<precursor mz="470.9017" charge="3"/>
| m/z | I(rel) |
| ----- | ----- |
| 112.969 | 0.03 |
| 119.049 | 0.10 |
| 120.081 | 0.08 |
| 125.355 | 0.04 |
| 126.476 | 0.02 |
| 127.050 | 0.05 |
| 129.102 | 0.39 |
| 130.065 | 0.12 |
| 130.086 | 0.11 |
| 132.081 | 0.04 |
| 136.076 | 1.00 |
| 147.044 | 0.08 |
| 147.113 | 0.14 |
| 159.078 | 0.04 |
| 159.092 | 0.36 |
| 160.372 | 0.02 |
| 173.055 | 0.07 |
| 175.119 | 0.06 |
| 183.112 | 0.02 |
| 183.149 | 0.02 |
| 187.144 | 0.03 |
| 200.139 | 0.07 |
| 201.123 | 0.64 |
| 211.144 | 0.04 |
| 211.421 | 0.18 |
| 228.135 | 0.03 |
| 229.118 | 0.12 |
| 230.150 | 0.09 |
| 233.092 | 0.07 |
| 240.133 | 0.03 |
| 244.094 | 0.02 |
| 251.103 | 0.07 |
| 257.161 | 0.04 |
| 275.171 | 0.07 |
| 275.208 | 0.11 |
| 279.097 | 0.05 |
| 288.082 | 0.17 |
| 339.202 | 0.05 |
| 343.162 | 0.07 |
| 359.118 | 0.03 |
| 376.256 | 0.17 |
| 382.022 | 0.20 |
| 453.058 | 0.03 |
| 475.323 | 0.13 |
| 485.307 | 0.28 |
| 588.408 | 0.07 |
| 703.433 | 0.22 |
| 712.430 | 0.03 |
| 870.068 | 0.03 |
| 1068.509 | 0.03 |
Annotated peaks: y1 +K (147.113), y2 +K (275.208), y3 +T (376.256), y4 +V (475.323), y5 +I (588.408), y6 +D (703.433), b2 +YD (279.097), y1-H2O (129.102), y1-NH3 (130.086), a2 (251.103), internal-DG (173.055), internal-VT-H2O (183.112), internal-VT (201.123), internal-DI (229.118), internal-TK (230.150), internal-GDA (244.094), internal-DGD (288.082), internal-DGDA (359.118), immonium Y (136.076), immonium W (159.092)
Shortlist:
1. YDGDAWDIVTKK 99%
Modifications: none
Calculated mass: 1409.6827 Da
Precursor mass error: +0.4 ppm
Share of listed intensity explained: 67%
Bond coverage: 7 of 11
Organism: Bacillus subtilis
Residues the ladder does not order: Y1-D2, G3-W6

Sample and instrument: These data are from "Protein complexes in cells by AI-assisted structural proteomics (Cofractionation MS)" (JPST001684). Origin (species): Bacillus subtilis subsp. subtilis str. 168. Experimental condition: strain: 168. The protease here was trypsin. Recorded on Q Exactive.